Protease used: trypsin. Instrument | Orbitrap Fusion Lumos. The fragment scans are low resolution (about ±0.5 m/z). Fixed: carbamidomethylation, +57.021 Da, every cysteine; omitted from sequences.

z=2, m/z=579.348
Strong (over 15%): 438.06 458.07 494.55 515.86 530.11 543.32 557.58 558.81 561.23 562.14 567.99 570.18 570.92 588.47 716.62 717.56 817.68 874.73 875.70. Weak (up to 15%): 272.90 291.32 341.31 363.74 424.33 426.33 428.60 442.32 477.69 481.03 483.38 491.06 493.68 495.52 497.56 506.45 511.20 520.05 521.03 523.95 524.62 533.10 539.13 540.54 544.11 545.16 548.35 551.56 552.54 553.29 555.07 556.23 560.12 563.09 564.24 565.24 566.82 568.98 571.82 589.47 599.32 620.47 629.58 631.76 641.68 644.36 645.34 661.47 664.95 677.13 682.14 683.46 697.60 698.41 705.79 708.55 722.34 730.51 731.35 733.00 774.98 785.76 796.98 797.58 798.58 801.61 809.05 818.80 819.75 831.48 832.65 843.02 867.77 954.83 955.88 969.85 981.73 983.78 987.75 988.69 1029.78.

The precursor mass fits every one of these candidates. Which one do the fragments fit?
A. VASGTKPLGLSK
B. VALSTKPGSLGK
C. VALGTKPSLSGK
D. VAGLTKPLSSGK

Candidate C. Matched b and y ions: 7 for A, 10 for B, 17 for C and 15 for D.

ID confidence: 99%
Interpreted peaks: 291.32 = y3 +SGK, 588.47 = y6 +PSL, 716.62 = y7 +K, 817.68 = y8 +T, 874.73 = y9 +G, 438.06 = y9++, 987.75 = y10 +L, 494.55 = y10++, 530.11 = y11++ +A, 341.31 = b4, 867.77 = b9, 954.83 = b10 +S, 424.33 = b5-H2O, 552.54 = b6-H2O, 570.18 = p-H2O++, 589.47 = y6 13C, 818.80 = y8 13C, 875.70 = y9 13C, 955.88 = b10 13C, 988.69 = y10 13C